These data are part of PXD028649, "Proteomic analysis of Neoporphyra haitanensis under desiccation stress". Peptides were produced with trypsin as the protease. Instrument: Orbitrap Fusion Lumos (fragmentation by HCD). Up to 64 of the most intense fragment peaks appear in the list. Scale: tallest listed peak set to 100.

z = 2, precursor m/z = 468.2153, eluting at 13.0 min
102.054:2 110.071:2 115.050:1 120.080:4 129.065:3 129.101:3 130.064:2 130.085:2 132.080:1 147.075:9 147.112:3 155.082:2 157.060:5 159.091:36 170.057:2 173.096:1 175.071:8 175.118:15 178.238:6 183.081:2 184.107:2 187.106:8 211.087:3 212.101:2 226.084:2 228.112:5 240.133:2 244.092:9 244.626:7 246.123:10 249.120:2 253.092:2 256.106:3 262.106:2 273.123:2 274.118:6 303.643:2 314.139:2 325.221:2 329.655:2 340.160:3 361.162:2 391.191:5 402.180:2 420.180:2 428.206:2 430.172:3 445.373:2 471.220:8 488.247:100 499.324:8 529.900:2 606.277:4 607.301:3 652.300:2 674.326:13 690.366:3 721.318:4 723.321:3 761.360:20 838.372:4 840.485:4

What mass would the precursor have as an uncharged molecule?
934.416 Da. Working: subtract the proton mass 1.00728 from the m/z, then multiply by 2.

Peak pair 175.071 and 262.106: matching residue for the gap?
Observed 87.035, residue mass 87.032, matched to serine (S).

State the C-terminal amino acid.
The residue is arginine (R).

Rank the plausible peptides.
SSSWPTDR
Confidence in the match: very strong, 99%
Other possibilities: -

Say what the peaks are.
147.075,a2
157.060,b2-H2O
159.091,imm W
175.071,b2
175.118,y1
244.092,b3-H2O
244.626,y4^2
246.123,int SW-CO
256.106,int SW-H2O
262.106,b3
273.123,y2-NH3
274.118,int SW
391.191,y3
430.172,b4-H2O
471.220,y4-NH3
488.247,y4
674.326,y5
761.360,y6

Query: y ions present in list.
y1, y3, y4, y5 and y6.

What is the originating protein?
Uncharacterized protein (I4F81_004963, A0ACC3BXF7, Pyropia yezoensis), residues 45 to 52.